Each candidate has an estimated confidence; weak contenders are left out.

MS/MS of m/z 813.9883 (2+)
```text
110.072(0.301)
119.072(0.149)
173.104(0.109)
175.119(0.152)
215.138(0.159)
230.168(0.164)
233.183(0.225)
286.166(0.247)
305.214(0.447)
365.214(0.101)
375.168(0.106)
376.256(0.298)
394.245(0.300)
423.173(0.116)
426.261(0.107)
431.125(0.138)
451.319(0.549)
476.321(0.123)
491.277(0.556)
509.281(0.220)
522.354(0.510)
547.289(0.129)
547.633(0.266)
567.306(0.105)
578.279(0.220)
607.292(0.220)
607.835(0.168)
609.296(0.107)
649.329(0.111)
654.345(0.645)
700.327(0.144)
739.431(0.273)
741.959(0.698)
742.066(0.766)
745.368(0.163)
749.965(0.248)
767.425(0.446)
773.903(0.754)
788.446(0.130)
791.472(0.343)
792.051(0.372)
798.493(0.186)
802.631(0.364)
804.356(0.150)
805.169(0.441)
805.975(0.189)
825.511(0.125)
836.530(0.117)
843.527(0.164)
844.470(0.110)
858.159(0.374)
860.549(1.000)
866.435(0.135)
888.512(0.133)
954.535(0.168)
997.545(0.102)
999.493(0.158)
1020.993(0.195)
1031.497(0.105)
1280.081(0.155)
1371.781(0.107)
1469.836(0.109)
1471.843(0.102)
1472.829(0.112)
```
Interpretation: (tmtpro)-ADYIPQLAK(tmtpro)
Match confidence: 99%
Formula: C63[13C]14H125N13[15N]4O20
Error: -1.1 ppm
Matched intensity: 30%
From protein: Glutaminase kidney isoform, mitochondrial (GLS, O94925)
Residues: 247-255
Neutral mass: 1625.962 Da
Assignments:
451.319  y1
522.354  y2
860.549  y5
376.256  b1
491.277  b2
654.345  b3
767.425  b4
843.527  y5-17
739.431  a4
305.214  tag ion

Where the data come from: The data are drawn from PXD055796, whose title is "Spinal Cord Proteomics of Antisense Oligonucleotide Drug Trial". The sample was obtained from Homo sapiens. The sample: run type: fraction series; material: spinal cord tissue; extract: high-pH reversed-phase peptide fraction; fraction: 06. Enzyme: trypsin. The instrument in this experiment was Orbitrap Astral; ions were fragmented by HCD.